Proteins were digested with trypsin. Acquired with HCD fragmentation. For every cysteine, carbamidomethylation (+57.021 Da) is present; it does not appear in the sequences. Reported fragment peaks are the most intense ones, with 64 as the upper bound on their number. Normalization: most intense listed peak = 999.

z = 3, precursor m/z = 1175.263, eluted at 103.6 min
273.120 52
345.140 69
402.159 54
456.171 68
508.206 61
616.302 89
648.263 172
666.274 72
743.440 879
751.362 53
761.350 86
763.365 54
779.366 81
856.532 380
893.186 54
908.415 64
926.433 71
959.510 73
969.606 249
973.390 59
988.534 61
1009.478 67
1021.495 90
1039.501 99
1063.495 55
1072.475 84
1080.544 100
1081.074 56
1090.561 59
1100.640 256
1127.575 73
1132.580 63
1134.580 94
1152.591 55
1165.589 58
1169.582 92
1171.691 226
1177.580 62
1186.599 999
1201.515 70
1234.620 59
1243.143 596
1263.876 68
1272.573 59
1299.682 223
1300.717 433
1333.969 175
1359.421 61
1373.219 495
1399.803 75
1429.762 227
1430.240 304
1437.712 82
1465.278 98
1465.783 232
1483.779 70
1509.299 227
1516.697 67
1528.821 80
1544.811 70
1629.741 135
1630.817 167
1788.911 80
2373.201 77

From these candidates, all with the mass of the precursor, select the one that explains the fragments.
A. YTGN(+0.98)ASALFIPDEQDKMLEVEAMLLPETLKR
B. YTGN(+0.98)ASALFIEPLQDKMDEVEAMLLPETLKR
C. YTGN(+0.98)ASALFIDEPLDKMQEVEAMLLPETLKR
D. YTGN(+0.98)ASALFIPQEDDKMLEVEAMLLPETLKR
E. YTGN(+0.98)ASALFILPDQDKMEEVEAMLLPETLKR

Answer: E, YTGN(+0.98)ASALFILPDQDKMEEVEAMLLPETLKR. For the b and y ions, the match counts are 18 for A, 18 for B, 18 for C, 18 for D and 22 for E.

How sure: secure
Fragment ions: 345.140: int TGN(+0.98)A, 456.171: int PDQD, 508.206: b5, 648.263: b7-H2O, 666.274: b7, 743.440: y6, 751.362: a8, 761.350: b8-H2O, 779.366: b8, 856.532: y7, 908.415: b9-H2O, 926.433: b9, 969.606: y8, 1021.495: b10-H2O, 1039.501: b10, 1080.544: y18++, 1100.640: y9, 1134.580: b11-H2O, 1152.591: b11, 1169.582: precursor-NH3+++, 1171.691: y10, 1177.580: y20-H2O++, 1186.599: y20++, 1234.620: y21-NH3++, 1243.143: y21++, 1299.682: y22++, 1300.717: y11, 1373.219: y23++, 1399.803: y12, 1429.762: y24++, 1465.278: y25++, 1465.783: y25++ 13C, 1528.821: y13, 1788.911: y15